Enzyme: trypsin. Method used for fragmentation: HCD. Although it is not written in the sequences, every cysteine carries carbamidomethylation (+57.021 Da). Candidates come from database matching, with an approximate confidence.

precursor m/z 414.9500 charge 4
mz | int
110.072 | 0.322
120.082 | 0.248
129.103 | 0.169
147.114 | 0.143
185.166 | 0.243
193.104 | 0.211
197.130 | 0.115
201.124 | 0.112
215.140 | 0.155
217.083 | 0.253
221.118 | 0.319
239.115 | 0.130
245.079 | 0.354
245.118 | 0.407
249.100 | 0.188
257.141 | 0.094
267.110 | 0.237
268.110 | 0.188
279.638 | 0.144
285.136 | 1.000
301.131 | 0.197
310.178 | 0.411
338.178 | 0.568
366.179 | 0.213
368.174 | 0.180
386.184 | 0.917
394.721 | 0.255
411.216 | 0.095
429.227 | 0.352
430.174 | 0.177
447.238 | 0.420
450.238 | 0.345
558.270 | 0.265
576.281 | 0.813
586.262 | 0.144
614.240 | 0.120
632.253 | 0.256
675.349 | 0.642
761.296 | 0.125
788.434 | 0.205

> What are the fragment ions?
y4 576.28 | y5 675.35 | y5^2 338.18 | y3 447.24 | y2 310.18 | y3-18 429.23 | y7-18^2 450.24 | imm H 110.07 | y4-18 558.27 | y6^2 394.72 | imm F 120.08 | int. EH 267.11 | int. VEH 366.18 | y6 788.43 | int. HY 301.13 | int. EH-18 249.10 | int. EHY 430.17 | y1-18 129.10 | y4-18^2 279.64 | y1 147.11 | int. EH-28 239.12

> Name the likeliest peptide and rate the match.
KFSTM[Oxidation]EELVEHYK
Posterior probability: 90%

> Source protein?
SH2/SH3 adapter protein NCK1 (NCK1, P16333), residues 345 to 357.